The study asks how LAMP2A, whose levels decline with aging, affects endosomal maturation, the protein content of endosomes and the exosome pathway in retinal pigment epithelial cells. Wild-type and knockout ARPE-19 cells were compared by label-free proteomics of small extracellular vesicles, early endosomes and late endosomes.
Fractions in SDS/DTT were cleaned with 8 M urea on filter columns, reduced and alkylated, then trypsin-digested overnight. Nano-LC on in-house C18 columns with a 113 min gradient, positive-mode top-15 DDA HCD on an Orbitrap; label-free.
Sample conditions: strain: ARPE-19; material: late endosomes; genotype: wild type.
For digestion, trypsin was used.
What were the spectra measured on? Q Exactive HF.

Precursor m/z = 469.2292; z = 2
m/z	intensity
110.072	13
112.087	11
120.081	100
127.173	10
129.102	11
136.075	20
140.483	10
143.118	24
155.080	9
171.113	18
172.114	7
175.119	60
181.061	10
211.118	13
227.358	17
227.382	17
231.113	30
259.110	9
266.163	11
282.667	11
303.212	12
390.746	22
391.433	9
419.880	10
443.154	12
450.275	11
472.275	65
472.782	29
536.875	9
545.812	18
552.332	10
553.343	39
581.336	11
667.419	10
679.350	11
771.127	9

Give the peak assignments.
175.119 y1 +R, 303.212 y2 +K, 450.275 y3 +F, 282.667 y4++ +N, 679.350 y5 +D, 259.110 b2 +(-17.03)-QF, 231.113 a2, 112.087 immonium R-NH3, 120.081 immonium F

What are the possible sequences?
(-17.03)-QFDNFKR
Est. probability: 0.99

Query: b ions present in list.
b2.

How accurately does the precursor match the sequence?
Error -1.6 ppm vs. calculated m/z 469.2300.

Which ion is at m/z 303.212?
The m/z 303.212 peak is y2, meaning the last 2 residues (KR), charge 1+.

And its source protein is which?
Acidic fibroblast growth factor intracellular-binding protein (FIBP, O43427), residues 137 to 143.